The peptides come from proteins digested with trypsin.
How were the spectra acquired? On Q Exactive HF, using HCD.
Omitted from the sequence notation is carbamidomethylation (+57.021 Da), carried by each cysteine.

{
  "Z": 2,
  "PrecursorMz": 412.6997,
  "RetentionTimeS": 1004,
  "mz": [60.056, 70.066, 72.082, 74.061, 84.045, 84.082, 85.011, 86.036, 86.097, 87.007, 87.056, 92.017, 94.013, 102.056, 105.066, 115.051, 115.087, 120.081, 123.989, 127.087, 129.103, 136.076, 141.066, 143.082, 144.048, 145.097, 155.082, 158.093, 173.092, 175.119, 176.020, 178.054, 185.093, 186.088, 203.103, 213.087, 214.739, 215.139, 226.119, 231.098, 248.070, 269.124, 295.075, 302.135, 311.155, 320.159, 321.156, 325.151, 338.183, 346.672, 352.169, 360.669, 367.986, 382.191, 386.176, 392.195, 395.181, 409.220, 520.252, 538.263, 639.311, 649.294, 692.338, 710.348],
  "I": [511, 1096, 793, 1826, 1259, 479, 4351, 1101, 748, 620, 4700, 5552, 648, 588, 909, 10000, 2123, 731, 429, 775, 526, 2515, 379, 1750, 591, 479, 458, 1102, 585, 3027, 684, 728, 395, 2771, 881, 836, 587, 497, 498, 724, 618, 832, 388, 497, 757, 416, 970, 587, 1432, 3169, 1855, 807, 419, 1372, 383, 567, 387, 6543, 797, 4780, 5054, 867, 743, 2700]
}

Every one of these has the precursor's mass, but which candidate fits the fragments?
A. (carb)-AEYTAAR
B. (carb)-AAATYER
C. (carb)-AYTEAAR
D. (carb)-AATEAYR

Answer: D ((carb)-AATEAYR).

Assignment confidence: strong
Ions assigned: 175.119 is y1+ | 338.183 is y2+ | 409.220 is y3+ | 538.263 is y4+ | 639.311 is y5+ | 320.159 is y5++ | 710.348 is y6+ | 115.051 is b1+ | 186.088 is b2+ | 321.156 is y2-NH3+ | 392.195 is y3-NH3+ | 520.252 is y4-H2O+ | 311.155 is y5-H2O++ | 692.338 is y6-H2O+ | 346.672 is y6-H2O++ | 269.124 is b3-H2O+ | 87.056 is a1+ | 158.093 is a2+ | 145.097 is AT-CO internal | 155.082 is AT-H2O internal | 173.092 is AT internal | 203.103 is TE-CO internal | 213.087 is TE-H2O internal | 231.098 is TE internal | 302.135 is ATE internal | 74.061 is imm T | 84.045 is imm E-H2O | 102.056 is imm E | 136.076 is imm Y